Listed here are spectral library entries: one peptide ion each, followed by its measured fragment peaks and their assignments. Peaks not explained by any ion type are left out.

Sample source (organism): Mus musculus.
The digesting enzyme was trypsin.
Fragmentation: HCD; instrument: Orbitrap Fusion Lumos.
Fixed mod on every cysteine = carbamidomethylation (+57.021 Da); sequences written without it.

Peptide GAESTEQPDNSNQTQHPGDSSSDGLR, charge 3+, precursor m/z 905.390
{1006.943, 100}[y19(2+) isotope]  {1006.440, 67}[y19(2+)]  {990.450, 36}[y10]  {1061.964, 17}[y20-NH3(2+)]  {345.224, 16}[y3]
{900.405, 15}[y17(2+)]  {997.936, 14}[y19-NH3(2+)]  {258.107, 9}[b3]  {721.348, 9}[y7]  {1127.506, 7}[y11]
{129.065, 7}[b2]  {843.381, 7}[y16(2+)]  {557.222, 7}[b6-H2O]  {1134.996, 6}[y21(2+)]  {685.274, 6}[b7-H2O]
{428.178, 6}[b5-H2O]  {359.156, 5}[int(TEQ)]  {575.231, 5}[b6]  {703.291, 5}[b7]  {446.186, 4}[b5]
{175.118, 4}[y1]  {957.918, 4}[y18(2+)]  {1061.479, 4}[y20-H2O(2+)]  {997.433, 4}[y19-H2O(2+)]  {1126.497, 3}[y21-NH3(2+)]
{345.144, 3}[b4]
How sure: 99%

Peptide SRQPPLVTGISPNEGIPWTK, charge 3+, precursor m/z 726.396
{1036.551, 100}[y19-H2O(2+)]  {531.293, 78}[y4]  {1041.544, 32}[y9]  {936.529, 29}[b9]  {778.457, 27}[b7]
{1128.578, 23}[y10]  {147.112, 23}[y1]  {129.101, 22}[y1-H2O]  {521.270, 19}[y9(2+)]  {679.395, 18}[b6]
{248.159, 16}[y2]  {1136.640, 16}[b11]  {459.761, 16}[b9-H2O(2+)]  {1049.605, 15}[b10]  {159.091, 11}[imm W]
{944.479, 10}[y8]  {750.463, 9}[a7]  {258.143, 9}[int(VTG)]  {830.444, 9}[y7]  {879.498, 8}[b8]
{130.086, 8}[y1-NH3]  {468.767, 8}[b9(2+)]  {512.268, 7}[y9-H2O(2+)]  {398.170, 7}[int(PNEG)]  {815.448, 7}[b16-NH3(2+)]
How sure: 99%

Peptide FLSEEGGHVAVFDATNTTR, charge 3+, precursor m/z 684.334
{233.165, 100}[a2]  {120.080, 89}[imm F]  {896.429, 88}[y17(2+) isotope]  {895.928, 62}[y17(2+)]  {1095.555, 58}[y10]
{925.449, 49}[y8]  {663.348, 37}[y6]  {778.374, 33}[y7]  {261.160, 31}[b2]  {1024.517, 25}[y9]
{1194.624, 16}[y11]  {592.310, 15}[y5]  {952.971, 14}[y18(2+) isotope]  {887.428, 12}[y17-NH3(2+)]  {1127.573, 10}[b11 isotope]
{491.258, 10}[y4]  {1126.563, 10}[b11]  {217.082, 9}[int(SE)]  {666.345, 8}[y12(2+)]  {788.392, 8}[y15(2+) isotope]
{189.087, 8}[int(SE-CO)]  {723.868, 8}[y14(2+) isotope]  {723.363, 8}[y14(2+)]  {175.119, 7}[y1]  {886.922, 6}[y17-H2O(2+)]
{952.462, 6}[y18(2+)]  {1027.494, 6}[b10]  {505.247, 6}[b10-H2O(2+)]  {276.166, 6}[y2]  {787.889, 5}[y15(2+)]
{843.403, 5}[y16-H2O(2+)]  {348.192, 5}[b3]  {839.387, 5}[b8-H2O]  {852.421, 5}[y16(2+)]  {252.109, 5}[int(GGH)]
{907.445, 4}[y8-H2O]  {377.215, 4}[y3]  {180.103, 3}[y3-H2O(2+)]
How sure: 99%

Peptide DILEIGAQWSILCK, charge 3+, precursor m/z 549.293
{201.123, 100}[a2]  {620.343, 49}[y5]  {420.227, 44}[y3]  {806.424, 38}[y6]  {307.143, 37}[y2]
{159.091, 36}[imm W]  {229.117, 32}[b2]  {243.133, 27}[int(LE)]  {215.138, 22}[int(LE-CO)]  {533.311, 19}[y4]
{1062.535, 18}[y9]  {471.246, 15}[b4]  {342.202, 13}[b3]  {395.204, 10}[y6-NH3(2+)]  {934.487, 9}[y7]
{458.740, 8}[y7-H2O(2+)]  {274.121, 8}[int(LC)]  {709.379, 8}[y12(2+)]  {257.126, 7}[int(GAQ)]  {171.112, 7}[int(IG)]
{129.102, 7}[y1-H2O]  {130.086, 7}[y1-NH3]  {147.113, 6}[y1]  {129.065, 6}[int(GA)]  {370.208, 5}[int(IGAQ)]
How sure: 99%

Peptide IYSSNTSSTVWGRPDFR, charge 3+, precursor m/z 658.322
{848.906, 100}[y15(2+)]  {322.188, 65}[y2]  {249.160, 43}[a2]  {136.076, 43}[imm Y]  {930.439, 28}[y16(2+)]
{805.391, 19}[y14(2+)]  {277.155, 13}[b2]  {840.399, 13}[y15-NH3(2+)]  {704.853, 9}[y12(2+)]  {761.875, 8}[y13(2+)]
{654.329, 8}[y11(2+)]  {839.902, 8}[y15-H2O(2+)]  {175.119, 6}[y1]  {921.431, 5}[y16-H2O(2+)]  {916.443, 4}[y7-NH3]
{534.268, 3}[y4]  {610.812, 3}[y10(2+)]  {120.081, 2}[imm F]  {364.190, 2}[b3]  {223.107, 2}[int(YS-CO)]
{251.103, 2}[int(YS)]  {695.845, 2}[y12-H2O(2+)]  {753.368, 2}[y13-NH3(2+)]  {216.097, 1}[int(NT)]
How sure: 99%